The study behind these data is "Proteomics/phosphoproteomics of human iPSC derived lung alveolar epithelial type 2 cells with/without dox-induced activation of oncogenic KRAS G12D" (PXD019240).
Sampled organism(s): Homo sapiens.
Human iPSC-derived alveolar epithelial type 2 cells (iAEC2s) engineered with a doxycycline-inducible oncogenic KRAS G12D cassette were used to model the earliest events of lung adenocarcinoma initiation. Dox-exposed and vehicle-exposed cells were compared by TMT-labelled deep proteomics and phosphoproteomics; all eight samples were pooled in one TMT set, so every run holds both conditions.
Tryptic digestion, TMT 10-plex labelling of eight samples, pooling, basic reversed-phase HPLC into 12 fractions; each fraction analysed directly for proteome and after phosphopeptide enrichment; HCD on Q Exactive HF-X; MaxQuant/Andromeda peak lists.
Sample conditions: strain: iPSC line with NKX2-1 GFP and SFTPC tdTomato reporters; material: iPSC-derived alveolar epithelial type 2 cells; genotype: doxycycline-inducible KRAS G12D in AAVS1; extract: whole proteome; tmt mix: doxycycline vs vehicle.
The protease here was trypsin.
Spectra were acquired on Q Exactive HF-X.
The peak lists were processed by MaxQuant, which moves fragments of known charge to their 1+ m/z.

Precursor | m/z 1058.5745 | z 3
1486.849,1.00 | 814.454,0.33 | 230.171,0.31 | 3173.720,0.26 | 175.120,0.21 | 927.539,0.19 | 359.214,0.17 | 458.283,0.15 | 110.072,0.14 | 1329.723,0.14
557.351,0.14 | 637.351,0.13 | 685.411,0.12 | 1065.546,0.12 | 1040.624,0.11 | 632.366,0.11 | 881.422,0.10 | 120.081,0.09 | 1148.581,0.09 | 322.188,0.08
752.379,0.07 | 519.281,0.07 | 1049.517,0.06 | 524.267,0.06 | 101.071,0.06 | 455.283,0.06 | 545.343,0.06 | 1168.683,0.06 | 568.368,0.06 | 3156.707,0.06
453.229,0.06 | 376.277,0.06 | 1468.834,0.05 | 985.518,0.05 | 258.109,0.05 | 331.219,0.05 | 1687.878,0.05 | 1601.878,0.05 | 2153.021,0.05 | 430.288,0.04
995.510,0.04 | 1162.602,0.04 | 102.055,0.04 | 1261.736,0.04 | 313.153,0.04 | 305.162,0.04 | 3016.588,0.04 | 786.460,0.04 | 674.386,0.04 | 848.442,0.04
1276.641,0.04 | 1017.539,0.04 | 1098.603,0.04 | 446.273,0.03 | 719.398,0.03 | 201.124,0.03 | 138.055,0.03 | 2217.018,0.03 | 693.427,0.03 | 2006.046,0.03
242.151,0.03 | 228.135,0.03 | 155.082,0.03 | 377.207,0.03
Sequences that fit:
1. (tmt)-EVVQEILQFQEDPQTK(tmt)EEVASLR, probability 99%
PTMs: a TMT 6/10/11-plex tag on the N-terminus and a TMT 6/10/11-plex tag on K16
Elemental formula: C134[13C]8H231N33[15N]2O46
Precursor error: -0.2 ppm
Share of listed intensity explained: 65%
Matched peaks:
1486.849,1.00 (y11) | 814.454,0.33 (b5) | 230.171,0.31 (tag ion) | 3173.720,0.26 (prec) | 175.120,0.21 (y1) | 927.539,0.19 (b6) | 359.214,0.17 (b1) | 458.283,0.15 (b2) | 110.072,0.14 (?) | 1329.723,0.14 (?)
557.351,0.14 (b3) | 637.351,0.13 (?) | 685.411,0.12 (b4) | 1065.546,0.12 (?) | 1040.624,0.11 (b7) | 632.366,0.11 (?) | 881.422,0.10 (?) | 120.081,0.09 (immonium F) | 1148.581,0.09 (?) | 322.188,0.08 (?)
752.379,0.07 (?) | 519.281,0.07 (?) | 1049.517,0.06 (?) | 524.267,0.06 (?) | 101.071,0.06 (immonium Q) | 455.283,0.06 (?) | 545.343,0.06 (y5) | 1168.683,0.06 (b8) | 568.368,0.06 (?) | 3156.707,0.06 (?)
453.229,0.06 (?) | 376.277,0.06 (?) | 1468.834,0.05 (y11-18) | 985.518,0.05 (?) | 258.109,0.05 (QE internal) | 331.219,0.05 (a1) | 1687.878,0.05 (b12) | 1601.878,0.05 (y12) | 2153.021,0.05 (?) | 430.288,0.04 (a2)
995.510,0.04 (?) | 1162.602,0.04 (?) | 102.055,0.04 (immonium E) | 1261.736,0.04 (y9) | 313.153,0.04 (?) | 305.162,0.04 (?) | 3016.588,0.04 (?) | 786.460,0.04 (a5) | 674.386,0.04 (y6) | 848.442,0.04 (?)
1276.641,0.04 (?) | 1017.539,0.04 (?) | 1098.603,0.04 (?) | 446.273,0.03 (y4) | 719.398,0.03 (?) | 201.124,0.03 (SL internal) | 138.055,0.03 (?) | 2217.018,0.03 (?) | 693.427,0.03 (?) | 2006.046,0.03 (y15)
242.151,0.03 (LQ internal) | 228.135,0.03 (VQ internal) | 155.082,0.03 (?) | 377.207,0.03 (?)